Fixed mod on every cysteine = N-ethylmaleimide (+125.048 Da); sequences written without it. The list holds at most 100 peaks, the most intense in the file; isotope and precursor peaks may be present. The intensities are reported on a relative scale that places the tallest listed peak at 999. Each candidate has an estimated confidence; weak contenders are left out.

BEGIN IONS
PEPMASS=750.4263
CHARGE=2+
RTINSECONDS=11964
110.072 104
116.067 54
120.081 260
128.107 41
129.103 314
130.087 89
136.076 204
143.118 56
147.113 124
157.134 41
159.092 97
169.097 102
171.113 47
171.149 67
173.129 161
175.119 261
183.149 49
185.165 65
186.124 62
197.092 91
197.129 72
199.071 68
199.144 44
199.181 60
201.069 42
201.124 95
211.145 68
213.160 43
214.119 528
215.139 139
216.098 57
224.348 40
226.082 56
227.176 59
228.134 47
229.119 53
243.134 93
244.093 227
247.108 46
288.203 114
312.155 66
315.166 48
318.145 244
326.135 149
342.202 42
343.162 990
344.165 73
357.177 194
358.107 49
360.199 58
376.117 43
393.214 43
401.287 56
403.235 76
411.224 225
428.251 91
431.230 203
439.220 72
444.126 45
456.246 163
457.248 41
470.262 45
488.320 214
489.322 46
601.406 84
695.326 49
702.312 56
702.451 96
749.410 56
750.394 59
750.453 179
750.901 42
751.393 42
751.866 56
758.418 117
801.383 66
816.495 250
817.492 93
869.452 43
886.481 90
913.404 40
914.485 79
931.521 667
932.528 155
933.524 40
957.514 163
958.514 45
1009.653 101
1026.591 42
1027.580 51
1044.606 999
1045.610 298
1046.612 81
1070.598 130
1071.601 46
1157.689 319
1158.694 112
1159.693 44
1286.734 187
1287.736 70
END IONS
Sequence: VNEILDNTLSLIR (0.99)
Chemical formula: C65H114N18O22
Observed mass: 1498.838 Da
Peak labels:
- y1, 175.119
- y2, 288.203
- y3, 401.287
- y4, 488.320
- y5, 601.406
- y6, 702.451
- y7, 816.495
- y8, 931.521
- y9, 1044.606
- y10, 1157.689
- y11, 1286.734
- b2, 214.119
- b3, 343.162
- b4, 456.246
- y9-H2O, 1026.591
- y9-NH3, 1027.580
- b2-NH3, 197.092
- b3-NH3, 326.135
- b4-NH3, 439.220
- a2, 186.124
- a3, 315.166
- a4, 428.251
- internal-LS-CO, 173.129
- internal-TL-H2O, 197.129
- internal-IL-CO, 199.181
- internal-LS, 201.124
- internal-TL, 215.139
- internal-NT, 216.098
- internal-NE-H2O, 226.082
- internal-IL, 227.176
- internal-LD, 229.119
- internal-EI, 243.134
- internal-NE, 244.093
- internal-ILD, 342.202
- internal-NEI, 357.177
- internal-NEIL, 470.262
- b3 iso1, 344.165
- b4 iso1, 457.248
- y4 iso1, 489.322
- y7 iso1, 817.492
- y8 iso1, 932.528
- y8 iso2, 933.524
- y9 iso1, 1045.610
- y9 iso2, 1046.612
- y10 iso1, 1158.694
- y10 iso2, 1159.693
- y11 iso1, 1287.736

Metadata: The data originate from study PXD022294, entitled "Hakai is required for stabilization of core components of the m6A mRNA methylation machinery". Biological source: Drosophila melanogaster. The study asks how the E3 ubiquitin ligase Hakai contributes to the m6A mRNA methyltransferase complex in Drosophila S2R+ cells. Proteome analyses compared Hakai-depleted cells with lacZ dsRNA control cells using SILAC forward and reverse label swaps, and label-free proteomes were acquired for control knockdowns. Conditions of this sample: strain: S2R+; material: cells; genotype: control knockdown (lacZ dsRNA). Proteolytic enzyme: trypsin. Peptides were fragmented with HCD and the spectra were recorded on Q Exactive Plus.